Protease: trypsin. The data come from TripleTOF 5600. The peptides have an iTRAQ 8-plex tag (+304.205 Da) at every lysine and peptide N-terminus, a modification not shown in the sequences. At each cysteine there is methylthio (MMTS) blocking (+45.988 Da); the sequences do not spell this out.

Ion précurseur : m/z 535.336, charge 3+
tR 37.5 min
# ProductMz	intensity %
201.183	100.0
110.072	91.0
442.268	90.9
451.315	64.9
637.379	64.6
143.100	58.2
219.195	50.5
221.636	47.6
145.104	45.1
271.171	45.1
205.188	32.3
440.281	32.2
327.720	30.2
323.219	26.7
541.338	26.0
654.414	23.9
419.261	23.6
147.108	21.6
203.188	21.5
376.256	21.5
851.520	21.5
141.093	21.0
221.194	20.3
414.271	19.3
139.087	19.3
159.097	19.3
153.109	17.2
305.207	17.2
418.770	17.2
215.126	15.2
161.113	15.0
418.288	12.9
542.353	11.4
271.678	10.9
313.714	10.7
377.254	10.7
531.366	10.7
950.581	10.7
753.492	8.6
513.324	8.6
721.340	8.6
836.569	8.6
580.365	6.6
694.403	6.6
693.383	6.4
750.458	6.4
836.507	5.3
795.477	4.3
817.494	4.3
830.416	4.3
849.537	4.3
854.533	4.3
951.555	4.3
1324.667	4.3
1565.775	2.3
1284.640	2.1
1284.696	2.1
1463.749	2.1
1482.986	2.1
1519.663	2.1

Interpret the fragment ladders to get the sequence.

In neutral form, the 3+ precursor at m/z 535.336 has a mass of 1602.986 Da.

Stepping through the y ions from the C-terminus, beginning from water plus a proton (19.018):
y1 451.315: +432.297 = K(+304.21)
y2 580.365: +129.050 = E
y3 637.379: +57.014 = G
y4 750.458: +113.079 = L/I
y5 851.520: +101.062 = T
y6 950.581: +99.061 = V
MH+ - last y ion: 653.41 = a gap, not read here

Stepping through the b ions from the N-terminus, beginning from a proton (1.007):
b1 442.268: +441.261 = H with the terminal +304.21
b2 541.338: +99.070 = V
b3 654.414: +113.076 = L/I
b4 753.492: +99.078 = V
b5 854.533: +101.041 = T

For the matched peptide, HVLVTLGEK, the calculated mass is 1602.992 Da. Caveat: nothing in these steps tells L from I.

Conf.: firm, 99%
Marked peaks: 110.072 = H immonium, 221.636 = b1²⁺, 271.171 = b2²⁺, 327.720 = b3²⁺, 377.254 = b4²⁺, 414.271 = a1, 418.770 = b5-H2O²⁺, 442.268 = b1, 451.315 = y1, 541.338 = b2, 580.365 = y2, 637.379 = y3, 654.414 = b3, 750.458 = y4, 753.492 = b4, 851.520 = y5, 854.533 = b5, 950.581 = y6